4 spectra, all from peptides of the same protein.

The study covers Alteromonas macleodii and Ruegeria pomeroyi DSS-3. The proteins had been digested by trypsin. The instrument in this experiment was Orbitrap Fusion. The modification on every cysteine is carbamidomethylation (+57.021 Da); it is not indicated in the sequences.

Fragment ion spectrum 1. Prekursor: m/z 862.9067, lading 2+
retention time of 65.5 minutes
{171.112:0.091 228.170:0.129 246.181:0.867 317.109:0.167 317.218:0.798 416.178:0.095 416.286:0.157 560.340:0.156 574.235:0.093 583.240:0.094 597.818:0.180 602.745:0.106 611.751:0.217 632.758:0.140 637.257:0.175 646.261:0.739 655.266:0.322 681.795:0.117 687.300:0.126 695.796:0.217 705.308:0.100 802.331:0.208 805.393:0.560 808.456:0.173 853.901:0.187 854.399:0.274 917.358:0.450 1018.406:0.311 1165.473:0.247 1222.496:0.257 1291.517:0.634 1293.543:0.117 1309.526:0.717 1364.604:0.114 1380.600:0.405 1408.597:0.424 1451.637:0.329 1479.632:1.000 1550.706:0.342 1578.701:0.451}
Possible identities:
- DSGGVDRDDTFGSVAVK 99%
Annotated peaks: y2+ +VK = 246.181, y3+ +A = 317.218, y4+ +V = 416.286, y6+ +GS = 560.340, y8+ +TF = 808.456, y16++ = 805.393, b4+ = 317.109, b5+ +V = 416.178, b7+ +DR = 687.300, b8+ +D = 802.331, b9+ +D = 917.358, b10+ +T = 1018.406, b11+ +F = 1165.473, b11++ = 583.240, b12+ +G = 1222.496, b12++ = 611.751, b13+ +S = 1309.526, b13++ = 655.266, b14+ +V = 1408.597, b15+ +A = 1479.632, b16+ +V = 1578.701, y2-H2O+ = 228.170, b11-H2O++ = 574.235, b12-H2O++ = 602.745, b13-H2O+ = 1291.517, b13-H2O++ = 646.261, b14-H2O++ = 695.796, a14+ = 1380.600, a15+ = 1451.637, a16+ = 1550.706, precursor-H2O++ = 853.901, precursor-NH3++ = 854.399, internal VA = 171.112

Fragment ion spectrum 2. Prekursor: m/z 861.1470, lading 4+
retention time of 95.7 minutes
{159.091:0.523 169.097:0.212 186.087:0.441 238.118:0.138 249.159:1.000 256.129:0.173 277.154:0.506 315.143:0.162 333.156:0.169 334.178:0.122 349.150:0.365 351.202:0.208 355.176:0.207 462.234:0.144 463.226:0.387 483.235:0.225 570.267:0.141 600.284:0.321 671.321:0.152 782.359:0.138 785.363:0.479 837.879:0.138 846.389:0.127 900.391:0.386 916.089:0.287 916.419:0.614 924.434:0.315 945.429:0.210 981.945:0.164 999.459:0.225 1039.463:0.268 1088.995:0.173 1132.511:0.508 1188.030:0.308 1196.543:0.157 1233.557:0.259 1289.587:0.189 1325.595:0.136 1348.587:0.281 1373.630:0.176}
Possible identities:
- IYGQFSPAWQSVDDGVQSKDSFVDNAHSNSR 99%
Annotated peaks: y4+ = 463.226, y5+ +H = 600.284, y6+ +A = 671.321, y7+ +N = 785.363, y8+ +D = 900.391, y9+ +V = 999.459, y11+ +SF = 1233.557, y12+ +D = 1348.587, y14++ +SK = 782.359, y15++ +Q = 846.389, y17++ +GV = 924.434, y18++ +D = 981.945, y19++ +D = 1039.463, y20++ +V = 1088.995, y21++ +S = 1132.511, y22++ +Q = 1196.543, y23++ +W = 1289.587, y25++ +PA = 1373.630, y25+++ = 916.089, b2+ +IY = 277.154, b3+ +G = 334.178, b4+ +Q = 462.234, y15-NH3++ = 837.879, y22-NH3++ = 1188.030, a2+ = 249.159, internal PA = 169.097, internal GQ = 186.087, internal SPA-H2O = 238.118, internal SPA = 256.129, internal WQ = 315.143, internal GQF = 333.156, internal YGQ = 349.150, internal PAW = 355.176, internal PAWQ = 483.235, internal PAWQS = 570.267, W immonium = 159.091, y25+++ 13C = 916.419

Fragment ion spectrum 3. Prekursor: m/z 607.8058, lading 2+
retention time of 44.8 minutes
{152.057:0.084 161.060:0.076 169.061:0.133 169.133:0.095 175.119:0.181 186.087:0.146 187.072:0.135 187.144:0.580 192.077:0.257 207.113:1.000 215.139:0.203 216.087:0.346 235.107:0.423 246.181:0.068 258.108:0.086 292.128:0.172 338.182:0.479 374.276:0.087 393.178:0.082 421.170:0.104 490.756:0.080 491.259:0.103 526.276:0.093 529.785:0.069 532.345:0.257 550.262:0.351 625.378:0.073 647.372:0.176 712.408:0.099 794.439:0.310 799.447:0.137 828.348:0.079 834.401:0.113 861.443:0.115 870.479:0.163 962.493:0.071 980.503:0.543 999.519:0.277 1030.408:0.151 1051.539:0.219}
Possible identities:
- YAGEFDGTKVK 99%
Annotated peaks: y2+ +VK = 246.181, y3+ +K = 374.276, y5+ +GT = 532.345, y6+ +D = 647.372, y7+ +F = 794.439, y9+ +GE = 980.503, y9++ = 490.756, y10+ +A = 1051.539, y10++ = 526.276, b2+ +YA = 235.107, b3+ +G = 292.128, b4+ +E = 421.170, y9-H2O+ = 962.493, a2+ = 207.113, a4+ = 393.178, internal GE-H2O = 169.061, internal GE = 187.072, internal AGE = 258.108

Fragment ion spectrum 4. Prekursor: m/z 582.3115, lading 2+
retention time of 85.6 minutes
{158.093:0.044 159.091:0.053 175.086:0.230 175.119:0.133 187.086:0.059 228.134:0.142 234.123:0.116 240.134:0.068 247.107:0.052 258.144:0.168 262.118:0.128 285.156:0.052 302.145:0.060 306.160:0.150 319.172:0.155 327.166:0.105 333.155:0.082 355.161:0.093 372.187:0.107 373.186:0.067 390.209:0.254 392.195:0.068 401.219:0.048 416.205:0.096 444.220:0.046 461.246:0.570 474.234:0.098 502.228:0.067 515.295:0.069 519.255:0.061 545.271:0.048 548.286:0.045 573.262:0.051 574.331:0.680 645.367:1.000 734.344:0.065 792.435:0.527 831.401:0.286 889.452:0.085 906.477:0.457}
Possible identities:
- SGLNFALAAGSR 99%
Annotated peaks: y1+ +R = 175.119, y3+ +GS = 319.172, y4+ +A = 390.209, y5+ +A = 461.246, y6+ +L = 574.331, y7+ +A = 645.367, y8+ +F = 792.435, y9+ +N = 906.477, b3+ +SGL = 258.144, b4+ +N = 372.187, b5+ +F = 519.255, y1-NH3+ = 158.093, y3-NH3+ = 302.145, y4-NH3+ = 373.186, y5-NH3+ = 444.220, y9-NH3+ = 889.452, b3-H2O+ = 240.134, b4-NH3+ = 355.161, b5-NH3+ = 502.228, b6-NH3+ = 573.262, internal LN = 228.134, internal NF-CO = 234.123, internal NF = 262.118, internal GLN = 285.156, internal NFA = 333.155

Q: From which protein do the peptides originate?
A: Porin domain-containing protein (SPO2290, Q5LR41, Ruegeria pomeroyi).

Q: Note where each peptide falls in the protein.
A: IYGQFSPAWQSVDDGVQSKDSFVDNAHSNSR (38-68), YAGEFDGTKVK (229-239), DSGGVDRDDTFGSVAVK (248-264), SGLNFALAAGSR (267-278).

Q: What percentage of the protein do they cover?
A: In residues: 71 of 368, or 19%.